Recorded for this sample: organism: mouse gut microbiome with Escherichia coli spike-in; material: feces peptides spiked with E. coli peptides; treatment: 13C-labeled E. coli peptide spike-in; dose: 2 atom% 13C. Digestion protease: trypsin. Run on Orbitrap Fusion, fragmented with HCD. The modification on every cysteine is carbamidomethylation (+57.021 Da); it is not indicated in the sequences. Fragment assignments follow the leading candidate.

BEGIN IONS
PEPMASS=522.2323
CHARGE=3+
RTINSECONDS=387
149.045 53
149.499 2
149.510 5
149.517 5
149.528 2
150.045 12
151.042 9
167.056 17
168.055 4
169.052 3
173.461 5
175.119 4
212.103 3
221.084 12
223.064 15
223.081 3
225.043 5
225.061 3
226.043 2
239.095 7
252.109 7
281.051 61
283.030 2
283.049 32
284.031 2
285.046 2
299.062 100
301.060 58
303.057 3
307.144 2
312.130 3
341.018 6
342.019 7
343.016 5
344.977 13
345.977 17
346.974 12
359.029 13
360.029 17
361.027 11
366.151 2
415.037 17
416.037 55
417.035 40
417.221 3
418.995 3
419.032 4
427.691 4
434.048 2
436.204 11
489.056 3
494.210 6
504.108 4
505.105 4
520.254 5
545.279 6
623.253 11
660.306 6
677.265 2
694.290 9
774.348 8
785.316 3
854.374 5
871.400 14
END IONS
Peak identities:
* 175.119 = y1+ +R
* 417.221 = y3+ +NQ
* 545.279 = y4+ +Q
* 660.306 = y5+ +D
* 774.348 = y6+ +N
* 871.400 = y7+ +P
* 436.204 = y7++
* 252.109 = b2+ +NH
* 366.151 = b3+ +N
* 494.210 = b4+ +Q
* 623.253 = b5+ +E
* 312.130 = b5++
* 694.290 = b6+ +A
* 854.374 = y7-NH3+
* 427.691 = y7-NH3++
* 239.095 = b4-NH3++
* 677.265 = b6-NH3+
Peptide matches:
  NHNQEAPNDQNQR | fairly confident
PTMs: none | Monoisotopic mass: 1563.6774 Da | Mass error: -1.5 ppm | Share of listed intensity explained: 14% | Cleavages seen: 10 of 12 | Precursor neutral mass: 1563.675 Da